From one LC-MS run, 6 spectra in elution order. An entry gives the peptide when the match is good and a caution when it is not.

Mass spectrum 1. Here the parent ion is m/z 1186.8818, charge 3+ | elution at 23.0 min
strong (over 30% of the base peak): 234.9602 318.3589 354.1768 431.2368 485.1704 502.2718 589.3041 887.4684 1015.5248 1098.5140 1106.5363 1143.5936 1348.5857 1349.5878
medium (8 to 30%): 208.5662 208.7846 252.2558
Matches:
1. AKPN(deam)DSETTTSSQPQQQQSQDQQQGQLSAQQR, 40%
2. AKPNDSETTTSSQ(deam)PQQQQSQDQQQGQLSAQQR, 10%
Assignments, taking the likeliest candidate: 431.24 (y3) | 502.27 (y4) | 589.30 (y5) | 887.47 (y8) | 1015.52 (y9) | 1143.59 (y10) | 1348.59 (b13) | 354.18 (internal-QPQ) | 1349.59 (b13 isotope)

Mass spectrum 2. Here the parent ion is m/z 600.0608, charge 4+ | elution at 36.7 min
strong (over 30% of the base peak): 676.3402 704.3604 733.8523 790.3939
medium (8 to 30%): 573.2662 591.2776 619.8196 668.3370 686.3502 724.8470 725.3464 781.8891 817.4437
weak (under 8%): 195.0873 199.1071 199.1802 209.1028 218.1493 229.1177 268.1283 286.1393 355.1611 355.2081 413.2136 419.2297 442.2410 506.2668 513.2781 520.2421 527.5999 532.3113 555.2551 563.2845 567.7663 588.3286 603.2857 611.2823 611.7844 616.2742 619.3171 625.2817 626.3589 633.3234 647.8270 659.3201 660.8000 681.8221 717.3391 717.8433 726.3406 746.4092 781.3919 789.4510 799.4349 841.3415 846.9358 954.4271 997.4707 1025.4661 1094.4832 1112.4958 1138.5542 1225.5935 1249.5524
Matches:
1. APTSSFLILN(deam)GGPENRDIASHAK picked at isotope +1, 90%
Assignments: 218.15 (y2) | 355.21 (y3) | 442.24 (y4) | 513.28 (y5) | 626.36 (y6) | 506.27 (y9++) | 619.32 (y11++) | 413.21 (y11+++) | 647.83 (y12++) | 676.34 (y13++) | 733.85 (y14++) | 790.39 (y15++) | 846.94 (y16++) | 591.28 (b6) | 704.36 (b7) | 817.44 (b8) | 724.85 (y14-H2O++) | 781.39 (y15-H2O++) | 573.27 (b6-H2O) | 686.35 (b7-H2O) | 799.43 (b8-H2O) | 563.28 (a6) | 789.45 (a8) | 199.11 (internal-PT) | 209.10 (internal-HA) | 229.12 (internal-LN(deam)) | 268.13 (internal-PTS-H2O) | 286.14 (internal-PTS) | 520.24 (internal-PTSSF) | 633.32 (internal-PTSSFL) | 619.82 (y11++ isotope) | 725.35 (y14-H2O++ isotope) | 781.89 (y15-H2O++ isotope)

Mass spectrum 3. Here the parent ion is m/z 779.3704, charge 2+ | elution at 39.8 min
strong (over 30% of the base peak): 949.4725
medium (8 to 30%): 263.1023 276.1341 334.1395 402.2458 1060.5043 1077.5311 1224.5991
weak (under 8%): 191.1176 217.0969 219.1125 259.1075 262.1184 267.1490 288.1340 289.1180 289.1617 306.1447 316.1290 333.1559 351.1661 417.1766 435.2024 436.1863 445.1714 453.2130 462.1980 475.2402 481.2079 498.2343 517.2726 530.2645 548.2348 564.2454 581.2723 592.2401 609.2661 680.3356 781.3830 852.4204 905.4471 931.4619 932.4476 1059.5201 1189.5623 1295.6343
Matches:
1. FN(deam)AFQPATYDLNR, 98%
Assignments: 289.16 (y2) | 402.25 (y3) | 517.27 (y4) | 680.34 (y5) | 781.38 (y6) | 852.42 (y7) | 949.47 (y8) | 475.24 (y8++) | 1077.53 (y9) | 1224.60 (y10) | 1295.63 (y11) | 263.10 (b2) | 334.14 (b3) | 481.21 (b4) | 609.27 (b5) | 931.46 (y8-H2O) | 932.45 (y8-NH3) | 1059.52 (y9-H2O) | 1060.50 (y9-NH3) | 530.26 (y9-H2O++) | 316.13 (b3-H2O) | 592.24 (b5-NH3) | 306.14 (a3) | 453.21 (a4) | 581.27 (a5) | 191.12 (internal-AF-CO) | 219.11 (internal-AF) | 276.13 (internal-FQ) | 462.20 (internal-N(deam)AFQ) | 548.23 (internal-PATYD)

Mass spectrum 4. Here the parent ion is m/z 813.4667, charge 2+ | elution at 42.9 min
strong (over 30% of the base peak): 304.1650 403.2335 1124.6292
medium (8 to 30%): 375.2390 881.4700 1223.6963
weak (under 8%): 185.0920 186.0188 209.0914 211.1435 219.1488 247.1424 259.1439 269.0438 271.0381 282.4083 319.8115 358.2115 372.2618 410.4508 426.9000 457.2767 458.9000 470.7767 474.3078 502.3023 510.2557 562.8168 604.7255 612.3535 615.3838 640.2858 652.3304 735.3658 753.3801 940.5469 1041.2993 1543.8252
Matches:
1. VGFVVPSPEVAATKPK, 90%
Assignments: 372.26 (y3) | 615.38 (y6) | 940.55 (y9) | 470.78 (y9++) | 1124.63 (y11) | 562.82 (y11++) | 1223.70 (y12) | 612.35 (y12++) | 304.17 (b3) | 403.23 (b4) | 502.30 (b5) | 375.24 (a4) | 474.31 (a5) | 185.09 (internal-PS) | 219.15 (internal-FV-CO) | 247.14 (internal-FV) | 510.26 (internal-PSPEV)

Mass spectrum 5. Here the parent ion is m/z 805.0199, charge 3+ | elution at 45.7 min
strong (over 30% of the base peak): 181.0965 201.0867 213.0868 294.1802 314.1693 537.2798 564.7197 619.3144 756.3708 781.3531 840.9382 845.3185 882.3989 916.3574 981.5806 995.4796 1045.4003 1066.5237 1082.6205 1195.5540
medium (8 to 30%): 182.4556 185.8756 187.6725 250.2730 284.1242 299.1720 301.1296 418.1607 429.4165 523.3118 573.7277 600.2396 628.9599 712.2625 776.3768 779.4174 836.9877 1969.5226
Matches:
1. HYWDNEAETAEAITEDGWFK picked at isotope +1, 99%
Assignments: 294.18 (y2) | 537.28 (y4) | 781.35 (y6) | 882.40 (y7) | 995.48 (y8) | 1066.52 (y9) | 1195.55 (y10) | 301.13 (b2) | 845.32 (b6) | 916.36 (b7) | 1045.40 (b8) | 573.73 (b9++) | 564.72 (b9-H2O++) | 600.24 (b10-H2O++) | 201.09 (internal-EA) | 314.17 (internal-EAI)

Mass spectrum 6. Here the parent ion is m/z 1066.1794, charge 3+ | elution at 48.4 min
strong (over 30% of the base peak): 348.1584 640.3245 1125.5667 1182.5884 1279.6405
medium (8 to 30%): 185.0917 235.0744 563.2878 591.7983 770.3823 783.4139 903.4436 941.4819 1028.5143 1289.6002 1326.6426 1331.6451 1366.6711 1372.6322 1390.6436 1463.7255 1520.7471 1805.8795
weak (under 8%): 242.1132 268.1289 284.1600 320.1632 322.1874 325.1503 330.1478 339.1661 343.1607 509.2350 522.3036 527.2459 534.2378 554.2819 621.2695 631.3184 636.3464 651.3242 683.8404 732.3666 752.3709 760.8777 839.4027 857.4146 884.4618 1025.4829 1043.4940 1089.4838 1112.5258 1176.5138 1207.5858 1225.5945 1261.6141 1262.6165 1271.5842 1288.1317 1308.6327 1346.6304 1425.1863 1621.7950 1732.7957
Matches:
1. M(ox)SLWSPFSHSITPSTGPSPGPSGTFNSLFR picked at isotope +1, 99%
Assignments: 322.19 (y2) | 522.30 (y4) | 636.35 (y5) | 783.41 (y6) | 884.46 (y7) | 941.48 (y8) | 1028.51 (y9) | 1125.57 (y10) | 563.29 (y10++) | 1182.59 (y11) | 591.80 (y11++) | 1279.64 (y12) | 640.32 (y12++) | 1366.67 (y13) | 683.84 (y13++) | 1463.73 (y14) | 732.37 (y14++) | 1520.75 (y15) | 760.88 (y15++) | 1621.80 (y16) | 1805.88 (y18) | 903.44 (y18++) | 1288.13 (y25++) | 1331.65 (y26++) | 235.07 (b2) | 348.16 (b3) | 534.24 (b4) | 621.27 (b5) | 1089.48 (b9) | 1176.51 (b10) | 1289.60 (b11) | 1390.64 (b12) | 1732.80 (b16) | 554.28 (y10-H2O++) | 1262.62 (y12-NH3) | 631.32 (y12-H2O++) | 752.37 (y15-NH3++) | 284.16 (b3-CH4SO) | 330.15 (b3-H2O) | 1025.48 (b9-CH4SO) | 1225.59 (b11-CH4SO) | 1271.58 (b11-H2O) | 1326.64 (b12-CH4SO) | 1372.63 (b12-H2O) | 320.16 (a3) | 185.09 (internal-SP) | 242.11 (internal-GPS) | 339.17 (internal-GPSP) | 343.16 (internal-PSTG) | 527.25 (internal-PSTGPS)

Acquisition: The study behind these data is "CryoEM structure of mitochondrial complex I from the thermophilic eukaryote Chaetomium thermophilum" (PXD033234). Sample origin: Thermochaetoides thermophila. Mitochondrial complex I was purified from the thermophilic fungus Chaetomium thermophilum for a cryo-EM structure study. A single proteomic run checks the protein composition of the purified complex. The sample: material: purified mitochondrial complex I. The peptides result from digestion with trypsin. Data were collected with HCD fragmentation on Orbitrap Fusion Lumos.